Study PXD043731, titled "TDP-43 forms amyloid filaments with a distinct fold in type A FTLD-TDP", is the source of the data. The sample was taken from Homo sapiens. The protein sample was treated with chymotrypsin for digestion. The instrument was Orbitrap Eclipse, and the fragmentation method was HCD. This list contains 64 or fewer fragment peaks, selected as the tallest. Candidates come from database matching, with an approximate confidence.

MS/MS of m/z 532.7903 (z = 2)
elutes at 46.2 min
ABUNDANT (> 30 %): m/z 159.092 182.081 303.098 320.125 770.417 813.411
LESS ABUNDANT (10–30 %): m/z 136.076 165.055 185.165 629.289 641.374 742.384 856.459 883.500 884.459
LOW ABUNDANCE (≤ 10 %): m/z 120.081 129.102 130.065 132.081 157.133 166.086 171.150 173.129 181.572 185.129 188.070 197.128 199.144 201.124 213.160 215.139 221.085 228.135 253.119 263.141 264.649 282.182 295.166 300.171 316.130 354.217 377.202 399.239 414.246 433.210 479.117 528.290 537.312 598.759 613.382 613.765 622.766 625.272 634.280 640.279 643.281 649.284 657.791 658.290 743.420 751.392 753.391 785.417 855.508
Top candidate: ERKNIEIY
Confidence: very high, 98%
Elemental formula: C47H77N13O15 | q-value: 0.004 | Protein match: Bridge-like lipid transfer protein family member 2 (BLTP2, Q14667) | Position in protein: 939-946 | Species: Homo sapiens | Measured neutral mass: 1063.566 Da | Order not shown by the fragments: E1-K3
Peak identities: 182.08 = y1 | 295.17 = y2 | 414.25 = b3 | 528.29 = b4 | 264.65 = b4 2+ | 641.37 = b5 | 770.42 = b6 | 883.50 = b7 | 753.39 = b6-NH3 | 377.20 = b6-NH3 2+ | 613.38 = a5 | 855.51 = a7 | 136.08 = immonium Y